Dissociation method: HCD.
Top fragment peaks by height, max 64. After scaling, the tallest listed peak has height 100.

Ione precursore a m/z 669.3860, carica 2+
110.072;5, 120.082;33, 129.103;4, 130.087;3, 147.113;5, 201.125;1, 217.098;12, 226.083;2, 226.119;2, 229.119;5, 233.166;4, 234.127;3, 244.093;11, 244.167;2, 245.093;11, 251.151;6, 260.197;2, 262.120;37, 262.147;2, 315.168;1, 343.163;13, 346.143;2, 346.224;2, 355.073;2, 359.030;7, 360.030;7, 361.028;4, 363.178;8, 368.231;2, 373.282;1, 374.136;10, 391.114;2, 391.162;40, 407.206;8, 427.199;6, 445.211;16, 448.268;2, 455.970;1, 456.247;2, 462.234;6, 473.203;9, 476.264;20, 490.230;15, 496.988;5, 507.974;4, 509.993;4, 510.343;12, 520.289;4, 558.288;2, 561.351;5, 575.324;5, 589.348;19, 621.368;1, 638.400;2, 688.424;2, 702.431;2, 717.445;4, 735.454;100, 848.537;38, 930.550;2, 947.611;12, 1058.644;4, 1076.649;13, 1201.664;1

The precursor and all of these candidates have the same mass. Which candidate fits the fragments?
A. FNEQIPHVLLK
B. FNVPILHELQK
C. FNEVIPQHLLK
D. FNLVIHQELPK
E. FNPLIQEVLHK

FNEVIPQHLLK, choice C. Count the b and y ions that match: 7 for A, 3 for B, 13 for C, 4 for D and 3 for E.

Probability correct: 0.99
Fragment annotation:
m/z 110.072: imm(H)
m/z 120.082: imm(F)
m/z 129.103: y(1)-18
m/z 130.087: y(1)-17
m/z 147.113: y(1)
m/z 201.125: int(EV-28)
m/z 226.083: int(NE-18)
m/z 226.119: int(PQ)
m/z 229.119: int(EV)
m/z 234.127: a(2)
m/z 244.093: int(NE)
m/z 245.093: b(2)-17
m/z 251.151: int(HL)
m/z 260.197: y(2)
m/z 262.120: b(2)
m/z 343.163: int(NEV)
m/z 363.178: int(PQH)
m/z 368.231: y(6)(2+)
m/z 373.282: y(3)
m/z 374.136: b(3)-17
m/z 391.162: b(3)
m/z 456.247: int(NEVI)
m/z 462.234: a(4)
m/z 473.203: b(4)-17
m/z 476.264: int(IPQH)
m/z 490.230: b(4)
m/z 510.343: y(4)
m/z 589.348: int(PQHLL)
m/z 621.368: y(5)-17
m/z 638.400: y(5)
m/z 735.454: y(6)
m/z 848.537: y(7)
m/z 947.611: y(8)
m/z 1058.644: y(9)-18
m/z 1076.649: y(9)